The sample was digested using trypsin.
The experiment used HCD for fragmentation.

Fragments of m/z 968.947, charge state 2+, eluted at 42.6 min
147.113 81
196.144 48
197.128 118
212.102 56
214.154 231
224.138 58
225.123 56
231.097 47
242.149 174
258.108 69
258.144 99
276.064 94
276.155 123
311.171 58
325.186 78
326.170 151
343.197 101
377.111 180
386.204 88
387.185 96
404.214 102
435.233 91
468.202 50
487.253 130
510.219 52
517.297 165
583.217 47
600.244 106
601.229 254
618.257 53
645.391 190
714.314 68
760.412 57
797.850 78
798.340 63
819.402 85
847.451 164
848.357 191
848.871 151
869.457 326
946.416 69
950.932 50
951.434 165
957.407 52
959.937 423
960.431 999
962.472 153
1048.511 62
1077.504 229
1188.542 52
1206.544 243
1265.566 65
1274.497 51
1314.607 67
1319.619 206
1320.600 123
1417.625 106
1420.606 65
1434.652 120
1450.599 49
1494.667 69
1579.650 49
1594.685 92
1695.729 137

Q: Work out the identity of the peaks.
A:
mz,ion
147.11,y1 +K
276.16,y2 +E
404.21,y3 +Q
517.30,y4 +L
645.39,y5 +K
760.41,y6 +D
847.45,y7 +S
962.47,y8 +D
1077.50,y9 +D
1206.54,y10 +E
1319.62,y11 +L
1434.65,y12 +D
1594.69,y13 +C(cam)
797.85,y13^2
1695.73,y14 +T
242.15,b2 +QL
343.20,b3 +T
618.26,b5 +C(cam)D
258.14,y2-H2O
386.20,y3-H2O
387.19,y3-NH3
1188.54,y10-H2O
1417.63,y12-NH3
224.14,b2-H2O
225.12,b2-NH3
325.19,b3-H2O
326.17,b3-NH3
600.24,b5-H2O
601.23,b5-NH3
714.31,b6-NH3
957.41,b8-H2O
214.15,a2
959.94,prec-H2O^2
960.43,prec-NH3^2
258.11,internal QE
276.06,internal C(cam)D
377.11,internal TC(cam)D

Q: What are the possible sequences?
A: QLTC(cam)DLEDDSDKLQEK
Estimated confidence: confident

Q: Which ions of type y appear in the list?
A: y1, y2, y3, y4, y5, y6, y7, y8, y9, y10, y11, y12, y13 and y14.